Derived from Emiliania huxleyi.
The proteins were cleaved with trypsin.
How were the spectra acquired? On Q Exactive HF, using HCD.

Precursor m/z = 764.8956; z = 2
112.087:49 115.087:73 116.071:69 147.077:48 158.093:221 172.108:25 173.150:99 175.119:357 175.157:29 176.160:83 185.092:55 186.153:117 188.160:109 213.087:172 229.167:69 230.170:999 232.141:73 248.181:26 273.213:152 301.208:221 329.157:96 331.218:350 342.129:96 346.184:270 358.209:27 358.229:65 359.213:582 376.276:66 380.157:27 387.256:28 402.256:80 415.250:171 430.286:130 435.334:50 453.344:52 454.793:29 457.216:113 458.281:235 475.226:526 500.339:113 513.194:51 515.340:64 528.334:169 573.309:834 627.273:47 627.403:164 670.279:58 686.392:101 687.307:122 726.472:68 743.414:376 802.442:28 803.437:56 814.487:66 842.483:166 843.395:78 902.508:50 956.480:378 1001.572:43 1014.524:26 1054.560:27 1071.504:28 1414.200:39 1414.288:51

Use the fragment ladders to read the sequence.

The precursor m/z of 764.8956 at charge 2+ translates to a neutral mass of 1527.777 Da.

We read the y series from the C-terminus, starting from water plus a proton (19.018):
y1 175.119: +156.101 = R
y2 232.141: +57.022 = G
y3 346.184: +114.043 = N
y4 475.226: +129.042 = E
y6 687.307: +212.081 = a gap that may be D + P (this step gives no order)
y(n) 843.395: +156.088 = a gap that may be R, or G + V (this step gives no order)
y(n) 956.480: +113.085 = L/I
y(n) 1071.504: +115.024 = D
MH+ exceeds the last y ion by 457.28, corresponding to a gap that may be D + L/I, or E + V, after taking off the terminal +229.16 (this step gives no order)

b ions in order from the N-terminus, measured from a proton (1.007):
b1 359.213: +358.206 = E with the terminal +229.16
b2 458.281: +99.068 = V
b3 573.309: +115.028 = D
b4 686.392: +113.083 = L/I
b5 743.414: +57.022 = G
b6 842.483: +99.069 = V
b8 1054.560: +212.077 = a gap that may be D + P (this step gives no order)

These singly charged ions give only part of the sequence: (tmt)-EVDLGV{212.077}ENGR. L is written for L/I.

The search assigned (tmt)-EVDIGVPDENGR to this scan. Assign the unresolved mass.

PD weighs 212.080, for the gap of 212.077.
Calculated mass 1527.773 Da; observed 1527.777 Da.

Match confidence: 0.99
Annotated peaks: imm(R-NH3) 112.087, y1-NH3 158.093, y1 175.119, int PD-CO 185.092, int PD 213.087, whole tag 230.170, y2 232.141, y3-NH3 329.157, a1 331.218, int PDE 342.129, y3 346.184, b1 359.213, a2 430.286, y4-H2O 457.216, b2 458.281, y4 475.226, int PDENG 513.194, b3 573.309, y6-NH3 670.279, b4 686.392, y6 687.307, b5 743.414, a6 814.487, b6 842.483, y8 843.395, y9 956.480, b8 1054.560, y10 1071.504
Likely interfering peptide: (tmt)-ANLVVVTGAQATR [z=2] - b2 415.250, b3 528.334, b4 627.403, b5 726.472, y8 803.437, y9 902.508, y10 1001.572